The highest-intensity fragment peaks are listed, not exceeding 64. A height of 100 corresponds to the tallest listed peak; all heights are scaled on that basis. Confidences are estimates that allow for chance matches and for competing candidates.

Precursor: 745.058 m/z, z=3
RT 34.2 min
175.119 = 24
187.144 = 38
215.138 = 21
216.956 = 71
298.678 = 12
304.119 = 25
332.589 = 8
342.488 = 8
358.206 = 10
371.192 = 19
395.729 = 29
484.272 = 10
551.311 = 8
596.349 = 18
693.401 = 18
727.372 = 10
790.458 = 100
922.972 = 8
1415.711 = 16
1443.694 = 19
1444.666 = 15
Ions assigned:
175.119  y1
187.144  a2
215.138  b2
298.678  y6++
371.192  b4-H2O
395.729  y8++
596.349  y6
693.401  y7
790.458  y8
922.972  y19++
1415.711  a15
1443.694  b15
Rank 1: TLSSPSSRPSGEASVPPPPAVGR
Confidence in the match: 90%
Next best: n/a
Modified residues: none
Elemental formula: C95H157N29O33
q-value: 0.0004
Protein's organism: Bos taurus

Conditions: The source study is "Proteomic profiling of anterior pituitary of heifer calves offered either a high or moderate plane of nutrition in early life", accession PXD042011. Sample organism: Bos taurus. Recorded for this sample: material: anterior pituitary; treatment: high plane of nutrition; time: 21 weeks of age. The digestion used trypsin. MS instrument: Q Exactive HF | fragmentation: HCD.